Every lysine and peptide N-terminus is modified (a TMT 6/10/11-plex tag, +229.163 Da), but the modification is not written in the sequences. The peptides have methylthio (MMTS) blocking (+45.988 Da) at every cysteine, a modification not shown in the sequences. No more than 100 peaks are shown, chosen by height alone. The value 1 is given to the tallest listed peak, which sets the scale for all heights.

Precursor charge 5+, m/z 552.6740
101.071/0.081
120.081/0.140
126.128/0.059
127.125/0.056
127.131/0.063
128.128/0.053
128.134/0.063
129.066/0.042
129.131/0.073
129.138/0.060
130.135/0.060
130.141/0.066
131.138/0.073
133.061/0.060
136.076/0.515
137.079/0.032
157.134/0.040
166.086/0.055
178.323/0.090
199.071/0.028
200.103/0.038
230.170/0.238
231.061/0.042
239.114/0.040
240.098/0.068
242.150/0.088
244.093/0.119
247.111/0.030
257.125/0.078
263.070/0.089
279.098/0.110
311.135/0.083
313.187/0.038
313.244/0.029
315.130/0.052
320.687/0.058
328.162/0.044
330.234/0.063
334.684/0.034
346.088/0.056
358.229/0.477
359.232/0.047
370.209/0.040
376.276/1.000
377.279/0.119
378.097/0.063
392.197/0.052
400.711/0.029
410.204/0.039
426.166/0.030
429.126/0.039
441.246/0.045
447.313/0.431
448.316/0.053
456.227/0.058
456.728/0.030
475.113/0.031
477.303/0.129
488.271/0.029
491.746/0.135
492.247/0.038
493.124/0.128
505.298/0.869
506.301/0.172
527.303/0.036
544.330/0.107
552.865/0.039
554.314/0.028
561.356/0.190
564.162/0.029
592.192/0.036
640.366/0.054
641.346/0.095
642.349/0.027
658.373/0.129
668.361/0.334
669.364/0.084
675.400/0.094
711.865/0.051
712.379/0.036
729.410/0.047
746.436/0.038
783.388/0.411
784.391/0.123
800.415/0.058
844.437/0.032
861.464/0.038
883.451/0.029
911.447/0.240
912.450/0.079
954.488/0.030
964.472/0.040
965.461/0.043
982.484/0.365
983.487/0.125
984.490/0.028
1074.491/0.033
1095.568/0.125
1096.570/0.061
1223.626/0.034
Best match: QFYDQALQQAVM(ox)DDDANNAK - 99%
Mods: oxidation on M12 | Chemical formula: C112[13C]8H185N29[15N]2O41S | Theoretical neutral mass: 2758.3274 Da | Cleavages seen: 14 of 19 | Taxon: Mus musculus | Precursor neutral mass: 2758.334 Da
Peak identities: 101.07 -> immonium Q; 120.08 -> immonium F; 126.13 -> reporter; 127.13 -> reporter; 127.13 -> reporter; 128.13 -> reporter; 128.13 -> reporter; 129.13 -> reporter; 129.14 -> reporter; 130.14 -> reporter; 130.14 -> reporter; 131.14 -> reporter; 136.08 -> immonium Y; 137.08 -> immonium Y iso1; 200.10 -> int QA; 230.17 -> intact tag; 231.06 -> int DD; 242.15 -> int LQ; 244.09 -> int DQ; 247.11 -> int VM(ox); 257.13 -> int QQ; 263.07 -> int M(ox)D; 279.10 -> int YD; 313.19 -> int QAL; 315.13 -> int DQA; 328.16 -> int QQA; 330.23 -> a1; 346.09 -> int DDD; 358.23 -> b1; 359.23 -> b1 iso1; 370.21 -> int LQQ; 376.28 -> y1; 377.28 -> y1 iso1; 378.10 -> int M(ox)DD; 426.17 -> int FYD; 441.25 -> int QALQ; 447.31 -> y2; 448.32 -> y2 iso1; 477.30 -> a2; 488.27 -> b2-NH3; 493.12 -> int M(ox)DDD; 505.30 -> b2; 506.30 -> b2 iso1; 544.33 -> y3-NH3; 561.36 -> y3; 640.37 -> a3; 658.37 -> y4-NH3; 668.36 -> b3; 669.36 -> b3 iso1; 675.40 -> y4; 729.41 -> y5-NH3; 746.44 -> y5; 783.39 -> b4; 784.39 -> b4 iso1; 844.44 -> y6-NH3; 861.46 -> y6; 883.45 -> a5; 911.45 -> b5; 912.45 -> b5 iso1; 954.49 -> a6; 964.47 -> b6-H2O; 965.46 -> b6-NH3; 982.48 -> b6; 983.49 -> b6 iso1; 984.49 -> b6 iso2; 1074.49 -> y8-NH3; 1095.57 -> b7; 1096.57 -> b7 iso1; 1223.63 -> b8

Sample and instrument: Sample: Mus musculus. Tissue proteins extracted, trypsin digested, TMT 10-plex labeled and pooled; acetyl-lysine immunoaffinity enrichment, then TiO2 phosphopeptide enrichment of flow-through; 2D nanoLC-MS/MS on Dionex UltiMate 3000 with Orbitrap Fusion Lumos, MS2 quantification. Conditions of this sample: strain: C57BL/6J; material: quadriceps muscle; extract: TiO2 phosphopeptide enrichment (acetyl-lysine flow-through); sex: male; mixed groups: young, aged, aged + Corylin, pooled reference. Proteolysis: trypsin. The peptides were measured on Orbitrap Fusion Lumos.